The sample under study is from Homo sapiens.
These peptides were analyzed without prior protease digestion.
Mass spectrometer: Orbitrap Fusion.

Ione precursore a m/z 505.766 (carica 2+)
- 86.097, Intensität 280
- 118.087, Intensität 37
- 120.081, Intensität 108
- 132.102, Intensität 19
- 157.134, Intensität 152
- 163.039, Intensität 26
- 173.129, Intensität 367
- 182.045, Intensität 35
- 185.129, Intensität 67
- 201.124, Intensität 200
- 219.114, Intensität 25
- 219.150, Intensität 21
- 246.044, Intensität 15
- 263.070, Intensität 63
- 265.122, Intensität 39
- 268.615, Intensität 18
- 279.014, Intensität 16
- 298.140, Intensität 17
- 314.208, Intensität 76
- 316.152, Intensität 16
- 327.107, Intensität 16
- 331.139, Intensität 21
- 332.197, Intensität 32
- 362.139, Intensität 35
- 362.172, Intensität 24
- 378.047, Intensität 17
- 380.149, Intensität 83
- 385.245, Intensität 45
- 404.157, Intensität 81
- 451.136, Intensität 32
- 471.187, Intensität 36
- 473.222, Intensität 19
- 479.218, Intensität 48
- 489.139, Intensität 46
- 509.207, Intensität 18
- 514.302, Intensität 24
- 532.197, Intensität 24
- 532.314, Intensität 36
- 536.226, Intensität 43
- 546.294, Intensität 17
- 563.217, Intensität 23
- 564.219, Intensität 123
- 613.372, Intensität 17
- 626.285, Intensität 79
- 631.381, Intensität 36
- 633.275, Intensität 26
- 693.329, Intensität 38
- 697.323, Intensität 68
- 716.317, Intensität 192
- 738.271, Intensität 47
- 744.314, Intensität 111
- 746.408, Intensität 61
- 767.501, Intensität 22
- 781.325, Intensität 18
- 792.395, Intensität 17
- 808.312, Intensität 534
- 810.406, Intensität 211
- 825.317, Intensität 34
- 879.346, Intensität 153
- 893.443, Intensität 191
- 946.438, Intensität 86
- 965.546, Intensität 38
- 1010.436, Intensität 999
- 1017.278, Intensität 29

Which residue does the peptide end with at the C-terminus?
Valine (V)

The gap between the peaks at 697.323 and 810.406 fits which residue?
They sit 113.083 apart, and that matches leucine or isoleucine (L/I) (residue mass 113.084).

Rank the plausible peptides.
1. SILAFVDM[+15.9949]V (99%)

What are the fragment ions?
86.097 L/I immonium, 118.087 y1, 120.081 F immonium, 173.129 a2, 201.124 b2, 265.122 y2, 314.208 b3, 316.152 y3-CH4SO, 332.197 LAF internal, 362.139 y3-H2O, 362.172 FVD internal, 380.149 y3, 385.245 b4, 479.218 y4, 509.207 FVDM[+15.9949] internal, 514.302 b5-H2O, 532.314 b5, 613.372 b6-H2O, 626.285 y5, 631.381 b6, 697.323 y6, 746.408 b7, 792.395 y7-H2O, 810.406 y7, 893.443 b8